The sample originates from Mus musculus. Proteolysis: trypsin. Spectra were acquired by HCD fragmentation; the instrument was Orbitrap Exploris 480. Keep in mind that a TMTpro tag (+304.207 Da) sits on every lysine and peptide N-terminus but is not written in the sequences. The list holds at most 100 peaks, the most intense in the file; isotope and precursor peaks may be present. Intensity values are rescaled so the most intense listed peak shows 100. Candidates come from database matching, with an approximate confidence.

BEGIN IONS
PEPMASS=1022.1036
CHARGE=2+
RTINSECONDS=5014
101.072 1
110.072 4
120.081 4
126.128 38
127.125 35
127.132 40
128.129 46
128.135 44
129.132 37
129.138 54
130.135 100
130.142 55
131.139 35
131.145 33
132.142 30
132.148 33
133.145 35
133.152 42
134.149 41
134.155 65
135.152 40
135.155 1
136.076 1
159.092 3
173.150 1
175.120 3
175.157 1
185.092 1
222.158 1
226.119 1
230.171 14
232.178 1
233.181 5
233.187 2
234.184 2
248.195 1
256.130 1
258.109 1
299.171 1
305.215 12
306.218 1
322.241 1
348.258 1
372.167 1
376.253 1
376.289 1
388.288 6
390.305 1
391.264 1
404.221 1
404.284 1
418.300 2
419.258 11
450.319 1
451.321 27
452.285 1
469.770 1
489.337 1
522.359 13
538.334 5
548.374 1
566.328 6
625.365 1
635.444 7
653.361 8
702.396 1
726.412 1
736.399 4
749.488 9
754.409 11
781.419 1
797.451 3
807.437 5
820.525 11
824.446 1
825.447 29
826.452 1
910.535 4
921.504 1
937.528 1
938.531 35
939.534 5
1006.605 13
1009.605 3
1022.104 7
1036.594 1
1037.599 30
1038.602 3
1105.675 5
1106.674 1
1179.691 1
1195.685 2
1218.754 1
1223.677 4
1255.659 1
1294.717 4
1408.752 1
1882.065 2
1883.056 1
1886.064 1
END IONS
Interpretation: NFSTALVWANLAK - high
Elemental formula: C83[13C]14H153N19[15N]4O24
Calculated mass: 2042.1810 Da
Mass error: +5.7 ppm
Share of listed intensity explained: 93%
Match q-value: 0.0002
Residues whose order the peaks leave open: none
Labelled peaks:
451.321,y1
522.359,y2
635.444,y3
749.488,y4
820.525,y5
1006.605,y6
1105.675,y7
1218.754,y8
419.258,b1
566.328,b2
653.361,b3
754.409,b4
825.447,b5
938.531,b6
1037.599,b7
1223.677,b8
1294.717,b9
1408.752,b10
736.399,b4-H2O
807.437,b5-H2O
921.504,b6-NH3
391.264,a1
538.334,a2
625.365,a3
726.412,a4
797.451,a5
910.535,a6
1009.605,a7
1195.685,a8
1022.104,parent++
299.171,internal ANL
372.167,internal WAN
120.081,F immonium
159.092,W immonium
305.215,tag ion
126.128,reporter
127.125,reporter
127.132,reporter
128.129,reporter
128.135,reporter
129.132,reporter
129.138,reporter
130.135,reporter
130.142,reporter
131.139,reporter
131.145,reporter
132.142,reporter
132.148,reporter
133.145,reporter
133.152,reporter
134.149,reporter
134.155,reporter
135.152,reporter
135.155,reporter
306.218,tag ion 13C
826.452,b5 13C
939.534,b6 13C
1038.602,b7 13C
1106.674,y7 13C